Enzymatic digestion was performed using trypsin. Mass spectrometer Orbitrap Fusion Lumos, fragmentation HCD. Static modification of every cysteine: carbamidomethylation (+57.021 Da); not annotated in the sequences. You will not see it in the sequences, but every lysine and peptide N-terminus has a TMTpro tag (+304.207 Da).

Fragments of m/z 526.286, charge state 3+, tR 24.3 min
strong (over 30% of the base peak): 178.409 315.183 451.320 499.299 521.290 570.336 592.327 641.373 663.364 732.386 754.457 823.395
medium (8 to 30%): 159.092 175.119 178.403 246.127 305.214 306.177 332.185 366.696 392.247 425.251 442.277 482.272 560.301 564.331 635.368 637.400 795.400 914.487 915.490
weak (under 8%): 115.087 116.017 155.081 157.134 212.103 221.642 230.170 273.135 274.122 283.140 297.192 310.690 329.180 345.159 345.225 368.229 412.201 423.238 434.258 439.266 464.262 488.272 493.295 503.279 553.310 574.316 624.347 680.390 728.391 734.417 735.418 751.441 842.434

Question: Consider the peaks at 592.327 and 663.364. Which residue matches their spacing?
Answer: Measured gap 71.037 versus residue mass 71.037: a match to alanine (A).

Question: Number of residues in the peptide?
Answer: 13 amino acid residues.

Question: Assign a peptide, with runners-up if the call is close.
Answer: SEAACLAAGPGIR - high, 99%

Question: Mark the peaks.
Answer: 155.081 (GP internal) | 175.119 (y1) | 212.103 (GPG internal) | 221.642 (y4^2) | 246.127 (CL-CO internal) | 274.122 (CL internal) | 283.140 (AGPG internal) | 305.214 (cleaved tag) | 329.180 (y10^3) | 345.159 (ACL internal) | 345.225 (y3) | 392.247 (b1) | 425.251 (y4-NH3) | 442.277 (y4) | 482.272 (y5-NH3) | 493.295 (a2) | 499.299 (y5) | 503.279 (b2-H2O) | 521.290 (b2) | 553.310 (y6-NH3) | 564.331 (a3) | 570.336 (y6) | 574.316 (b3-H2O) | 592.327 (b3) | 624.347 (y7-NH3) | 635.368 (a4) | 641.373 (y7) | 663.364 (b4) | 754.457 (y8) | 795.400 (a5) | 823.395 (b5) | 914.487 (y9) | 915.490 (y9 isotope)